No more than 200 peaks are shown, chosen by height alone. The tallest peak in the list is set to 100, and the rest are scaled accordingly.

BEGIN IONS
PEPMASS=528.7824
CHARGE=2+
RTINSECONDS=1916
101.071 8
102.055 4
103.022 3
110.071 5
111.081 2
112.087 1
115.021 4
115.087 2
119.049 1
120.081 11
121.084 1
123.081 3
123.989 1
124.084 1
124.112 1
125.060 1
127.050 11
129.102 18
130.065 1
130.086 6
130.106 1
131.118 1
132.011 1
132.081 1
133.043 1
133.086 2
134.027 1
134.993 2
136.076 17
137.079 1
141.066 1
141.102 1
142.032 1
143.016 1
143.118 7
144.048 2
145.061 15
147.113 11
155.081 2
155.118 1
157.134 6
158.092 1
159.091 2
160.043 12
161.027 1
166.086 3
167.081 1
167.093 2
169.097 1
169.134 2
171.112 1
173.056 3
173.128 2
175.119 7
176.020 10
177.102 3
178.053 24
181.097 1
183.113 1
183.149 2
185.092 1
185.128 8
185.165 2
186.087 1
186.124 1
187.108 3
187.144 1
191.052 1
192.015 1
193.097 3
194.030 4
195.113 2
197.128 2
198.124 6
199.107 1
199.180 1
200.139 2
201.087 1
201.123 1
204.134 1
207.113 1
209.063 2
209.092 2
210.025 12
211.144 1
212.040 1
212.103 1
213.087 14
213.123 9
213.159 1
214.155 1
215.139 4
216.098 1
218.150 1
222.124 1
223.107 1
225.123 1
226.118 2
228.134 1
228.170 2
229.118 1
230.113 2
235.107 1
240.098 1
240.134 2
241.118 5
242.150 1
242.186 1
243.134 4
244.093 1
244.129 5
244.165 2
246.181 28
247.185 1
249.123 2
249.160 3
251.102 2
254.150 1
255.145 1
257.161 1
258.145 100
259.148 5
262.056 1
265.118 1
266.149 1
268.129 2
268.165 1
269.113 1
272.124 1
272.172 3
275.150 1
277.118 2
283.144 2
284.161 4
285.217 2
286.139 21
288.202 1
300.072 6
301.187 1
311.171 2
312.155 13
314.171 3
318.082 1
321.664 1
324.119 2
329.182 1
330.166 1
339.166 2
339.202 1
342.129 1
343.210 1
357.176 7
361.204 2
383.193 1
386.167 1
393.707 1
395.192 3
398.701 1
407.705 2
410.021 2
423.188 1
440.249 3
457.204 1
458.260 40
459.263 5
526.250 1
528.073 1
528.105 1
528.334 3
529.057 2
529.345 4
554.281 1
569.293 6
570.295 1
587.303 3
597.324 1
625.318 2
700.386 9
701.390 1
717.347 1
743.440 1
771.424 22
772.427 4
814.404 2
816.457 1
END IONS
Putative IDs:
1) [Carbamidomethyl]-DLALEPDVK (likely)
2) D[Carbamidomethyl]LALEPDVK (unlikely)
Positional isomers that this scan does not fully resolve.
Fragment matches (first sequence): 147.113: y1, 246.181: y2, 361.204: y3, 458.260: y4, 587.303: y5, 700.386: y6, 771.424: y7, 173.056: b1, 286.139: b2, 357.176: b3, 129.102: y1-H2O, 130.086: y1-NH3, 228.170: y2-H2O, 440.249: y4-H2O, 569.293: y5-H2O, 268.129: b2-H2O, 339.166: b3-H2O, 145.061: a1, 258.145: a2, 329.182: a3, 157.134: int. LA-CO, 185.092: int. PD-CO, 185.128: int. LA, 213.087: int. PD, 215.139: int. LE-CO, 225.123: int. LE-H2O, 243.134: int. LE, 312.155: int. PDV, 314.171: int. ALE, 324.119: int. EPD-H2O, 342.129: int. EPD, 102.055: Imm-E, 130.106: y1-H2O isotope, 247.185: y2 isotope, 259.148: a2 isotope, 459.263: y4 isotope, 570.295: y5-H2O isotope, 701.390: y6 isotope, 772.427: y7 isotope

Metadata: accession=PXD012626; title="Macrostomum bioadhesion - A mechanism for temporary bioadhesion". Organism(s): Macrostomum lignano. Conditions of this sample: strain: DV1; material: adhesive footprints. Protease for the digest: trypsin. Instrument: Q Exactive; fragmentation: HCD.